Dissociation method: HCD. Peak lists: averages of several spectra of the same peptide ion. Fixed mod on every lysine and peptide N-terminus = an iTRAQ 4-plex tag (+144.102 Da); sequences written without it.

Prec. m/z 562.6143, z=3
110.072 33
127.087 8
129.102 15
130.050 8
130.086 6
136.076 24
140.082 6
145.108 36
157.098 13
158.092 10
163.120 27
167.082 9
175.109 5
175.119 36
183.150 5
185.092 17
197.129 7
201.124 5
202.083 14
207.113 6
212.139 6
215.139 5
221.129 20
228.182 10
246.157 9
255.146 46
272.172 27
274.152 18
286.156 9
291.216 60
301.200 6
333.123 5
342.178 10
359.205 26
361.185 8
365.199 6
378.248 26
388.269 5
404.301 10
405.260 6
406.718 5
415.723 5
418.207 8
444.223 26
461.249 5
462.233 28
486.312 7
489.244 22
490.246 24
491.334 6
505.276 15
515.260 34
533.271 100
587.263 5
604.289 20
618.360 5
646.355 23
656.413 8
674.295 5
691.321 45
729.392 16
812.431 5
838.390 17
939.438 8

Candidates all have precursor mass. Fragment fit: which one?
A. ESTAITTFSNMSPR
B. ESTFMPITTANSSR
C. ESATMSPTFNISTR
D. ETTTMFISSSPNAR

The peptide is ESTAITTFSNMSPR (A).

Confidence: high, 99%
Ions assigned:
533.271	b4
255.146	y2-NH3
691.321	y6
175.119	y1
145.108	whole tag
515.260	b4-H2O
462.233	b3
272.172	y2
359.205	y3
444.223	b3-H2O
490.246	y4
646.355	b5
604.289	y5
274.152	b1
185.092	int SP
838.390	y7
729.392	b6-H2O
505.276	a4
202.083	int SN
157.098	int SP-CO
342.178	y3-NH3
158.092	y1-NH3
167.082	int SP-H2O
246.157	a1
939.438	y8
361.185	b2
197.129	int IT-H2O
215.139	int IT
333.123	int SNM
587.263	y5-NH3
618.360	a5
674.295	y6-NH3